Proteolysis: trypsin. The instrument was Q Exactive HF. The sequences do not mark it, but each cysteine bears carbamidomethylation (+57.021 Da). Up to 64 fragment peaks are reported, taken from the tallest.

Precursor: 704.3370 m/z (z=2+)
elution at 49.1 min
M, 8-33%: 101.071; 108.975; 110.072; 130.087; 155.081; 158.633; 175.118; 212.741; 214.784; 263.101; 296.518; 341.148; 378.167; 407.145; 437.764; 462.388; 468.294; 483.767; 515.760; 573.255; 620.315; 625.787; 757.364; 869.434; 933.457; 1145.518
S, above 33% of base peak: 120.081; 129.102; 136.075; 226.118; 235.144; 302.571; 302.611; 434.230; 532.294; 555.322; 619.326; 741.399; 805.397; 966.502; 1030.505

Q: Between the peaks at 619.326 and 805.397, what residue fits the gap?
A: Delta = 186.071; match: tryptophan (W) (residue mass 186.079).

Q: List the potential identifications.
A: VYDPQWSPIM[+15.9949]R [near certain, 99%]

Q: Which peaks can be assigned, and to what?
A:
y1 +R	175.118
y4 +PIM[+15.9949]	532.294
y5 +S	619.326
y6 +W	805.397
y7 +Q	933.457
y8 +P	1030.505
y8++	515.760
y9 +D	1145.518
b3 +VYD	378.167
y4-CH4SO	468.294
y5-CH4SO	555.322
y6-CH4SO	741.399
a2	235.144
imm(Q)	101.071
imm(Y)	136.075

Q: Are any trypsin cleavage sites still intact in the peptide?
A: Missed cleavages: none.

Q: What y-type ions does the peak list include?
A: y1, y4, y5, y6, y7, y8 and y9.